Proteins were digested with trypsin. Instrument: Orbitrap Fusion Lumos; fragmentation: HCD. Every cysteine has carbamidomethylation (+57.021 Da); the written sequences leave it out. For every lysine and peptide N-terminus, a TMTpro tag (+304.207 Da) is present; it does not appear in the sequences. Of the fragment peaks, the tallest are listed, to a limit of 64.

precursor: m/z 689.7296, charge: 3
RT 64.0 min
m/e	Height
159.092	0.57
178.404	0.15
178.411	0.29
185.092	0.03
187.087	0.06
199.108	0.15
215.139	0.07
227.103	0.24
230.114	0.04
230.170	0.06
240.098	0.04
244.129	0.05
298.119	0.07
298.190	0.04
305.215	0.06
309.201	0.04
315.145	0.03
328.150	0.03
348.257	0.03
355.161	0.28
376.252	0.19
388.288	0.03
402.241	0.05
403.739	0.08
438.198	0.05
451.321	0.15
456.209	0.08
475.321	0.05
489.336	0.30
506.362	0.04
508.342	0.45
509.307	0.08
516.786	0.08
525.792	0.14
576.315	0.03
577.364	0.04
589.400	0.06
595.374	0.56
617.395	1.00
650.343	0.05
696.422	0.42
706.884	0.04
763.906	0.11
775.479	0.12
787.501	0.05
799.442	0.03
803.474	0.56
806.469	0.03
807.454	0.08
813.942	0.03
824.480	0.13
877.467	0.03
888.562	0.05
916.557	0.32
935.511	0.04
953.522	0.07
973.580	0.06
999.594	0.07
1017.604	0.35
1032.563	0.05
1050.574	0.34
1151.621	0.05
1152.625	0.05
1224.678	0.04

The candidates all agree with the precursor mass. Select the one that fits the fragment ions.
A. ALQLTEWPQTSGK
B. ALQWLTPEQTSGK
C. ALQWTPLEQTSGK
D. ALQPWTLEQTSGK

Option B. Matching the b and y ions to the spectrum gives 9 for A, 17 for B, 11 for C and 10 for D.

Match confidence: secure
Peaks accounted for: y1 (451.321), y2 (508.342), y3 (595.374), y3(2+) (298.190), y4 (696.422), y5 (824.480), y6 (953.522), y7 (1050.574), y7(2+) (525.792), y8 (1151.621), y8(2+) (576.315), b1 (376.252), b2 (489.336), b3 (617.395), b4 (803.474), b5 (916.557), b6 (1017.604), y3-H2O (577.364), y5-H2O (806.469), y5-NH3 (807.454), y5-H2O(2+) (403.739), y6-H2O (935.511), y7-H2O (1032.563), y7-H2O(2+) (516.786), b6-H2O (999.594), a1 (348.257), a3 (589.400), a4 (775.479), a5 (888.562), int(TP) (199.108), int(LT) (215.139), int(PE) (227.103), int(QT) (230.114), int(QW) (315.145), int(TPE) (328.150), int(PEQ) (355.161), int(TPEQ) (456.209), imm(W) (159.092), intact tag (305.215), y8+i (1152.625)